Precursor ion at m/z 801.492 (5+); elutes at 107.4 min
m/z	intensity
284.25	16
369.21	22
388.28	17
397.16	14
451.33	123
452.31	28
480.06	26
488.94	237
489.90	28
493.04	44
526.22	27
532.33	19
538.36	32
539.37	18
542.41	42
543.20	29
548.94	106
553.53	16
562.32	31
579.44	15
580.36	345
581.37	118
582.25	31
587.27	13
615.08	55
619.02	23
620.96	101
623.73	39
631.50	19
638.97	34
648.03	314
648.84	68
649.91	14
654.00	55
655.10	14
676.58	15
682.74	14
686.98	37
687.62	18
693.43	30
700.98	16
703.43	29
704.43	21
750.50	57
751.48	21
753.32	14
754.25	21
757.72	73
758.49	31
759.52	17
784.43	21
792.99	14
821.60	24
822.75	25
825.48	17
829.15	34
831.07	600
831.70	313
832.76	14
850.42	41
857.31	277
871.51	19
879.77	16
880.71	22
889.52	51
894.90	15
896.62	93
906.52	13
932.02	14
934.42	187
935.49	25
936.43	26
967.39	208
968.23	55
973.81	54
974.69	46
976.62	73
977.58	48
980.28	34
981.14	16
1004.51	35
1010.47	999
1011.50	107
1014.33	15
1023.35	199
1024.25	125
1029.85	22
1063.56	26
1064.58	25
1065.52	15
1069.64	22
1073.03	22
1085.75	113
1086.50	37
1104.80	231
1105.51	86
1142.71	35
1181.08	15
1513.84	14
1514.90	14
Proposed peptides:
* [+304.2071]-VAEVPALVQK[+304.2071]DTVVK[+304.2071]PVIVEPEGIEK[+304.2071]	confident, 99%
Calculated monoisotopic mass: 4002.4127 Da
Cleavages seen: 11 of 25
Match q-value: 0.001
Residues the ladder does not order: V1-V4, P5-V13, P16-V17, I18-V19, P21-E22
Peaks accounted for: 451.33 is y1, 580.36 is y2, 693.43 is y3, 750.50 is y4, 976.62 is y6, 488.94 is y6(2+), 1105.51 is y7, 1023.35 is y13(2+), 703.43 is b4, 980.28 is b13(2+), 1029.85 is b14(2+), 831.07 is b15(3+), 896.62 is b17(3+), 967.39 is b19(3+), 1085.75 is b22(3+), 562.32 is y2-18, 452.31 is y1 M+1, 581.37 is y2 M+1, 751.48 is y4 M+1, 977.58 is y6 M+1

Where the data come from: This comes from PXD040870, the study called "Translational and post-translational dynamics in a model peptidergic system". Source species: Rattus norvegicus. Enzymatic digestion was performed using trypsin. Which instrument and fragmentation? Orbitrap Fusion Lumos and CID. Fragment m/z values are accurate only to about 0.5.